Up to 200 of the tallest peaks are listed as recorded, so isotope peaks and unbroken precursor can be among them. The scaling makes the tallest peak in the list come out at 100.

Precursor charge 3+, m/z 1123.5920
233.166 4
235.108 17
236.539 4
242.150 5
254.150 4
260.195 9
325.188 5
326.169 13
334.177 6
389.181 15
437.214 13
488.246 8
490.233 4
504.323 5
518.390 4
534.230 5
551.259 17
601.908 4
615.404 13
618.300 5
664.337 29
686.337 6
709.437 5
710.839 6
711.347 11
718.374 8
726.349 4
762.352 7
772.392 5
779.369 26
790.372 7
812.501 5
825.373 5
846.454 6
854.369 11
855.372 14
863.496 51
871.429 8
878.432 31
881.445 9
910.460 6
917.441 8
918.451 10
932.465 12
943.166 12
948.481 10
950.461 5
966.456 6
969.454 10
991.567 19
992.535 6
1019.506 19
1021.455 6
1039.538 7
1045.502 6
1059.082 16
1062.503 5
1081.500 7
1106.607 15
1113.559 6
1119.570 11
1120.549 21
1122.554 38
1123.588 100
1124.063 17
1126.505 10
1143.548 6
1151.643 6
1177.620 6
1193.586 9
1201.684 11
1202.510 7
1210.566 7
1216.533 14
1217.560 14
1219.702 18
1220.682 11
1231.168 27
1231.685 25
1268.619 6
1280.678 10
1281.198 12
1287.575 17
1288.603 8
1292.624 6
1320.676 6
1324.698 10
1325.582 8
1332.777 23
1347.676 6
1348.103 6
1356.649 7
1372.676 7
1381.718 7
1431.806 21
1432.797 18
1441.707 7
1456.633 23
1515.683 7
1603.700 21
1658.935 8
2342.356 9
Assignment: YAVTATNSVC(+57.02)AITEDIN(+0.98)IVILDKPGPPTGPIK, probability 0.45 / none of these, probability 0.55
Precursor neutral mass: 3367.754 Da
Fragment assignments:
* 235.11 = b2
* 260.20 = y2
* 334.18 = b3
* 488.25 = b5-H2O
* 709.44 = y7
* 790.37 = b8-H2O
* 846.45 = y9-NH3
* 863.50 = y9
* 1106.61 = y11
* 1123.59 = parent(3+)
* 1151.64 = y22(2+)
* 1201.68 = y12-H2O
* 1219.70 = y12
* 1231.69 = y23(2+)
* 1281.20 = y24(2+)
* 1324.70 = y25(2+)
* 1332.78 = y13
* 1381.72 = y26(2+)

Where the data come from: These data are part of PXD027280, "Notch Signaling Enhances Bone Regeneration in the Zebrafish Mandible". The sample material stems from Danio rerio. The sample: material: regenerating mandible tissue. Digestion of the proteins employed trypsin. Which instrument? Q Exactive HF. Fragment m/z values are singly charged equivalents where a charge could be assigned, and as recorded otherwise.